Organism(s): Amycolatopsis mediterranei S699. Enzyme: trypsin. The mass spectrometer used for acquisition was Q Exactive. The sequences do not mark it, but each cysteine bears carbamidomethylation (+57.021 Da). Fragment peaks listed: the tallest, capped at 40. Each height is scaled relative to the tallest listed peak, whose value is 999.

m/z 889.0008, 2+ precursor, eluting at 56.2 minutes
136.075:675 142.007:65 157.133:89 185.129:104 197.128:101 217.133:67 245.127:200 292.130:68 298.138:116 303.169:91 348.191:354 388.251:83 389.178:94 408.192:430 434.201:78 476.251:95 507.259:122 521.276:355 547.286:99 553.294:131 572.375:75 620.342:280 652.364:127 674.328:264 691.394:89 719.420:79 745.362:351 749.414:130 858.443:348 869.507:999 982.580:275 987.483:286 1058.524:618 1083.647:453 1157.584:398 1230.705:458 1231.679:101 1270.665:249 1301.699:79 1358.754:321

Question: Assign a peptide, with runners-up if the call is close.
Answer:
- ALYAGAFTLPEALAAVAK (99%)

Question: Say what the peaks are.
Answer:
136.075  imm(Y)
157.133  a2
185.129  b2
292.130  YAG internal
298.138  PEA internal
348.191  b3
388.251  y4
476.251  b5
547.286  b6
553.294  PEALAA internal
572.375  y6
869.507  y9
982.580  y10
1083.647  y11
1230.705  y12
1358.754  y14
Probable second peptide in the scan: VPFYLVAELAPEMAAR/2 at m/z 888.97, with b2 197.128, b4 507.259, b5 620.342, y6 674.328, y7 745.362, y8 858.443, y10 1058.524